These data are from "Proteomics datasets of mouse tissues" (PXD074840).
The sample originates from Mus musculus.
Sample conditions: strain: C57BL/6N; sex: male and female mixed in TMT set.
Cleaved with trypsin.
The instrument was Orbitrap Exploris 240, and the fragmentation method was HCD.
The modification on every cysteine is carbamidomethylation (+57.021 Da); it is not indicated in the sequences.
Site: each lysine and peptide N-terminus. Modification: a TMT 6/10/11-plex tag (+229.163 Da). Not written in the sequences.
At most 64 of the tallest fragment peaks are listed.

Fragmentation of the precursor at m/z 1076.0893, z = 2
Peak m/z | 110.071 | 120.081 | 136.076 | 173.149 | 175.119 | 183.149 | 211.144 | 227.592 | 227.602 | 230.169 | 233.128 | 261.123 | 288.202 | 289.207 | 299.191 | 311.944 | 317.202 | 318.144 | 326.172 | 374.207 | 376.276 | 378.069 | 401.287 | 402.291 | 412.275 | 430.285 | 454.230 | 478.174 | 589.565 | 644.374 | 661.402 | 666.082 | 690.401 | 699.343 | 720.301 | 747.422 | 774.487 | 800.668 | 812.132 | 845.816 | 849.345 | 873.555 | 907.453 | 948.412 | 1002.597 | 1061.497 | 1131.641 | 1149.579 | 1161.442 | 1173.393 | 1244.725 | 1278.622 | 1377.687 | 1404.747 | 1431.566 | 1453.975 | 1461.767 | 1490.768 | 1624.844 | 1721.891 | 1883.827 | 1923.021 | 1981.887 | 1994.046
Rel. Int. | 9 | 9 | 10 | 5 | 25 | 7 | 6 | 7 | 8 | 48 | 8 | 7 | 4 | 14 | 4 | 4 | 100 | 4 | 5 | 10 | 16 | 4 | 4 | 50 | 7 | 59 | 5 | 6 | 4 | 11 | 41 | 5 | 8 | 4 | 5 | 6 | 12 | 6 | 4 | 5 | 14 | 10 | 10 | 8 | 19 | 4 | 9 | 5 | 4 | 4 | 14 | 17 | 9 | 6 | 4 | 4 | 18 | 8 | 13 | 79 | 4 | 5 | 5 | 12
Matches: {"SIPYGCLEEVIPYLIR": "very strong"}
Modifications: only the fixed ones
Elemental formula: C97[13C]4H160N21[15N]O27S
Calculated mass: 2150.1649 Da
Protein match: Hydroxyproline dehydrogenase (Prodh2, Q8VCZ9)
Annotation: 175.12 is y1; 288.20 is y2; 401.29 is y3; 661.40 is y5; 774.49 is y6; 873.56 is y7; 1002.60 is y8; 1131.64 is y9; 1244.73 is y10; 1404.75 is y11; 1461.77 is y12; 1624.84 is y13; 1721.89 is y14; 317.20 is b1; 430.29 is b2; 690.40 is b4; 747.42 is b5; 907.45 is b6; 1149.58 is b8; 1278.62 is b9; 1377.69 is b10; 1490.77 is b11; 644.37 is y5-NH3; 412.28 is b2-H2O; 289.21 is a1; 402.29 is a2; 183.15 is int IP-CO; 211.14 is int IP; 233.13 is int PY-CO; 261.12 is int PY; 318.14 is int PYG; 374.21 is int IPY; 478.17 is int PYGC; 720.30 is int PYGCLE; 136.08 is immonium Y; 230.17 is tag ion